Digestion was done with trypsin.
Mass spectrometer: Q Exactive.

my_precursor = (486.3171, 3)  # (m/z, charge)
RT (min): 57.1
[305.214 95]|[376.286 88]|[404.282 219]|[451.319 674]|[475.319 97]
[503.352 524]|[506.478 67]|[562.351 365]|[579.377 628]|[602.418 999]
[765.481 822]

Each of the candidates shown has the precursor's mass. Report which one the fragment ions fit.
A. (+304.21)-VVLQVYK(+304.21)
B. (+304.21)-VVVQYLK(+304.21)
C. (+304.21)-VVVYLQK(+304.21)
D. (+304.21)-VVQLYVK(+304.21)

Best fit: C

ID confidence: near certain, 99%
Explained peaks:
602.418  b3
765.481  b4
451.319  y1
579.377  y2
503.352  b2
562.351  y2-NH3
404.282  b1
305.214  cleaved tag
376.286  a1